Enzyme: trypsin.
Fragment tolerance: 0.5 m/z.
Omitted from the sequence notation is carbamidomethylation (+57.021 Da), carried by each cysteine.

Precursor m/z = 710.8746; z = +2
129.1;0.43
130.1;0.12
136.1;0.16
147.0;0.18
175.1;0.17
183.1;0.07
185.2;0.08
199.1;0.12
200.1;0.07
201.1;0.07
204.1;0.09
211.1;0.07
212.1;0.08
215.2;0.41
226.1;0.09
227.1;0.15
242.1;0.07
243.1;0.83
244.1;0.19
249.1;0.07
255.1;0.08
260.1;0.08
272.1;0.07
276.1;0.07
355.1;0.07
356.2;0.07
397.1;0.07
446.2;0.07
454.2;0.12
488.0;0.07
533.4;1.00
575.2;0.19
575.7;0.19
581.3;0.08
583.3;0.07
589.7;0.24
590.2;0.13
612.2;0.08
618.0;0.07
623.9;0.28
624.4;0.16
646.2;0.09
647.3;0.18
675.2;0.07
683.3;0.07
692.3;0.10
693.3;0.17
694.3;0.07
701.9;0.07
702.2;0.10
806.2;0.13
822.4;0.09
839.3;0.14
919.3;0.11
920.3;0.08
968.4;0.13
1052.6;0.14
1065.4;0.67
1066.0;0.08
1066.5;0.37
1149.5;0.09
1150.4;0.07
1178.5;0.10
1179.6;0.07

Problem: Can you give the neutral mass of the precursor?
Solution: 1419.735 Da, obtained as 2 × (m/z − 1.00728).

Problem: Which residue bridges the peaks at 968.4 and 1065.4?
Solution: The spacing comes out at 97.0. That corresponds to proline (P), residue mass 97.1.

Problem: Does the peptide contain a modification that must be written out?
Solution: Modifications to report: none.

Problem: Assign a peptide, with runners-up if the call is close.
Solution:
#1 LELPEQQEGHLK | confident

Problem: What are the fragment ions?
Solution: 129.1 [y1-H2O], 147.0 [y1], 215.2 [a2], 242.1 [y2-H2O], 243.1 [b2], 260.1 [y2], 356.2 [b3], 397.1 [y3], 454.2 [y4], 533.4 [y9++], 583.3 [y5], 589.7 [y10++], 692.3 [b6-H2O], 693.3 [b6-NH3 or y6-H2O], 701.9 [prec-H2O++], 822.4 [y7-NH3], 839.3 [y7], 968.4 [y8], 1065.4 [y9], 1178.5 [y10], 1179.6 [y10 M+1]

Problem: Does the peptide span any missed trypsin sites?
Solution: None were missed.

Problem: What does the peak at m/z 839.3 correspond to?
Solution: The ion y7 gives the peak at m/z 839.3; it corresponds to the last 7 residues (QQEGHLK), charge 1+.